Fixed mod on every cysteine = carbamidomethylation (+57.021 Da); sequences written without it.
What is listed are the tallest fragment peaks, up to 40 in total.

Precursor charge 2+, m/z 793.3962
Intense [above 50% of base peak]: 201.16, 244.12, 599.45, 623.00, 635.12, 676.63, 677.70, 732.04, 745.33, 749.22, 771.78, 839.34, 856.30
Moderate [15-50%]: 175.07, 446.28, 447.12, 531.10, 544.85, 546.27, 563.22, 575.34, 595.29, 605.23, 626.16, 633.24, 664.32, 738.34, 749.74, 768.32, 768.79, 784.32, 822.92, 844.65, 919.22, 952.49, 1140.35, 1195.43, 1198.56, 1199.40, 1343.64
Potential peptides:
  DKFNEITYEAISR, confident, 99%
Formula: C70H108N18O24 | Share of listed intensity explained: 23% | Bonds covered: 8 of 12 | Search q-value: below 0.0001 | Protein's organism: Trichodesmium erythraeum
Fragment ions:
175.07 y1
244.12 b2
446.28 y4
575.34 y5
738.34 y6
784.32 prec-H2O++
839.34 y7
952.49 y8
1140.35 b9
1195.43 y10

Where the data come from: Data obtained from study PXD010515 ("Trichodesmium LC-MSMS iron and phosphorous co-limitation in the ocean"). Organism of origin: Trichodesmium erythraeum IMS101. Recorded for this sample: strain: IMS101. Digestion protease: trypsin. Recorded on Orbitrap Fusion. Expect fragment mass errors of up to 0.5 m/z.